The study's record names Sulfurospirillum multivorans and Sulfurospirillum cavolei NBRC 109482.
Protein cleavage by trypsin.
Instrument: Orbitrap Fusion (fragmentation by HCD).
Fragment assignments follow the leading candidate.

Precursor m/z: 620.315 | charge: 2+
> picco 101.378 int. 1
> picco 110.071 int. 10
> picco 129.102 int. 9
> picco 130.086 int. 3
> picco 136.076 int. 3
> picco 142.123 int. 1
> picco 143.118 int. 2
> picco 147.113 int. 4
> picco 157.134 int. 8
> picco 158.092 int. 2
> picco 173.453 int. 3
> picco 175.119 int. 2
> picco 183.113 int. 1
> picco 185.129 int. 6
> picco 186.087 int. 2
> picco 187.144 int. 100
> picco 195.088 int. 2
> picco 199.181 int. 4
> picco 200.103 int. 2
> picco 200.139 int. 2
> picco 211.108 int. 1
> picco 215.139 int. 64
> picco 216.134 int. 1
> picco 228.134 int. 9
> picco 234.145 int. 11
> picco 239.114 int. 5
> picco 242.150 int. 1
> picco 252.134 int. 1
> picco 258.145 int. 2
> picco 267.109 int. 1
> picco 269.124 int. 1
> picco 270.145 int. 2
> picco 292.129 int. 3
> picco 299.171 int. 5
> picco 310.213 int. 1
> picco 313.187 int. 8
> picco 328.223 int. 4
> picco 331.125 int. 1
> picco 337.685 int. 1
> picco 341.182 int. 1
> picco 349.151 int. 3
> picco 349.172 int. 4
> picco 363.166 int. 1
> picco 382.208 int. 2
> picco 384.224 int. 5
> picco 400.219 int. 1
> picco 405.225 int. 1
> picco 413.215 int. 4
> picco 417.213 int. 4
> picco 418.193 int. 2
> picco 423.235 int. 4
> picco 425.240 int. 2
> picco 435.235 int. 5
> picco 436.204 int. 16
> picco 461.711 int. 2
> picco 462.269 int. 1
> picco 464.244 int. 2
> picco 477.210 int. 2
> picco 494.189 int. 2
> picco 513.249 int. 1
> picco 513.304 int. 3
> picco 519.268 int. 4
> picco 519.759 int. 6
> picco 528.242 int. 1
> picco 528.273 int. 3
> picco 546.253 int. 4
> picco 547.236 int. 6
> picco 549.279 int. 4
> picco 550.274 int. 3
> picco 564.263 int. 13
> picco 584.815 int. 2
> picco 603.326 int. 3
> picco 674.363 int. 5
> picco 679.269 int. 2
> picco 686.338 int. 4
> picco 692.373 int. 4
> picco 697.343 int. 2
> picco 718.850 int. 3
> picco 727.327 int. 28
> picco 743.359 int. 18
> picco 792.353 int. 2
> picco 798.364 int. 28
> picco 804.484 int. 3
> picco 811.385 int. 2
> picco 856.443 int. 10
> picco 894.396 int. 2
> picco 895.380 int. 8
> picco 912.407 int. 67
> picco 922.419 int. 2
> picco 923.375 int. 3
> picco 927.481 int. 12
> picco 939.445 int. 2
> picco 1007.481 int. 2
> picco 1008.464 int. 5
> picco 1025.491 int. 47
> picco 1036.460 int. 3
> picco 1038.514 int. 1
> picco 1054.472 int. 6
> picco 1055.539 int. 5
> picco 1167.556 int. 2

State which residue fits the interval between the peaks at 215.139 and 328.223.
The residue matching the gap of 113.084 is leucine or isoleucine (L/I), residue mass 113.084.

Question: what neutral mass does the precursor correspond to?
1238.615 Da, obtained as 2 × (m/z − 1.00728).

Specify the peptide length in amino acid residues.
It contains 11 residues.

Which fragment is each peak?
129.102: y1-H2O, 130.086: y1-NH3, 136.076: immonium Y, 147.113: y1, 158.092: int NA-CO, 186.087: int NA, 187.144: a2, 200.139: int IN-CO, 215.139: b2, 216.134: y2-H2O, 228.134: int IN, 234.145: y2, 292.129: int YQ, 299.171: int INA, 310.213: b3-H2O, 328.223: b3, 331.125: int QSD, 349.151: int NAY, 349.172: y3, 363.166: int AYQ, 418.193: y4-H2O, 425.240: b4-NH3, 436.204: y4, 477.210: int NAYQ, 494.189: int YQSD, 513.249: y9(2+), 513.304: b5, 546.253: y5-H2O, 547.236: y5-NH3, 564.263: y5, 727.327: y6, 798.364: y7, 894.396: y8-H2O, 895.380: y8-NH3, 912.407: y8, 1007.481: y9-H2O, 1008.464: y9-NH3, 1025.491: y9

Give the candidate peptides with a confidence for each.
TLINAYQSDSK
Estimated confidence: 0.99
Apparently also in the isolation window: ALQALGHNPYR/2 at m/z 620.33, with 175.119: y1, 185.129: b2, 313.187: b3, 384.224: b4, 435.235: y3, 549.279: y4, 686.338: y5, 743.359: y6, 856.443: y7, 927.481: y8, 1055.539: y9